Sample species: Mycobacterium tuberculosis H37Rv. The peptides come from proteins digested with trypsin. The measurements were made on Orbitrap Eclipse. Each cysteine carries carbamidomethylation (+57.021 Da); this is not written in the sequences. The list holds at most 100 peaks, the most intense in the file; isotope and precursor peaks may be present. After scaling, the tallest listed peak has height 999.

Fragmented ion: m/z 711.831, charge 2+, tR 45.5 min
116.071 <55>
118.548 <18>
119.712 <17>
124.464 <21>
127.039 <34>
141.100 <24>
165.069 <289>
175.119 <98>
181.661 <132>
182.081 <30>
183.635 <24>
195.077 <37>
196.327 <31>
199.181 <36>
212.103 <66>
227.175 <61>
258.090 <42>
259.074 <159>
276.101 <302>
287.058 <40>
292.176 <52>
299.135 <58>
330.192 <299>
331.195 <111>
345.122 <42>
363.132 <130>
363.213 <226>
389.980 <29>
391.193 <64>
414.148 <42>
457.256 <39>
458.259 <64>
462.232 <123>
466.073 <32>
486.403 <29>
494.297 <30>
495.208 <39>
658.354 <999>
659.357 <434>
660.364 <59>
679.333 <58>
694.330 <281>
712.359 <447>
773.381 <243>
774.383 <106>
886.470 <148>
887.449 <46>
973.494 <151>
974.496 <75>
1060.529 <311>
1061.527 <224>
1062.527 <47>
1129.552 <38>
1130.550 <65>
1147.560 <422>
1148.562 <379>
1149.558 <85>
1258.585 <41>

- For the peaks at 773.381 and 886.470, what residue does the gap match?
  The separation is 113.089, consistent with leucine or isoleucine (L/I) at residue mass 113.084.

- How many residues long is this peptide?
  13 residues.

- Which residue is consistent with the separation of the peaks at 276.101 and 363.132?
  The match is serine (S): gap 87.031, residue mass 87.032.

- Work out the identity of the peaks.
  y6 658.354 | y6 isotope 659.357 | y11 1147.560 | y11 isotope 1148.562 | y10 1060.529 | b2 276.101 | y7 773.381 | y10 isotope 1061.527 | b2-17 259.074 | y9 973.494 | y8 886.470 | b3 363.132 | y4 462.232 | y7 isotope 774.383 | y1 175.119 | y11 2nd isotope 1149.558 | y9 isotope 974.496 | b2-64 212.103 | y3 391.193 | y6 2nd isotope 660.364 | b3-64 299.135 | y10 2nd isotope 1062.527 | b3-18 345.122 | b2-18 258.090 | y12-17 1258.585 | y11-18 1129.552

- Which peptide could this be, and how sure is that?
  M(+15.99)QSSSLDPVASER
ID confidence: 99%

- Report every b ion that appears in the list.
  b2 and b3.

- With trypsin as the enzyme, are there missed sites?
  None.

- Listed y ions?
  y1, y3, y4, y6, y7, y8, y9, y10 and y11.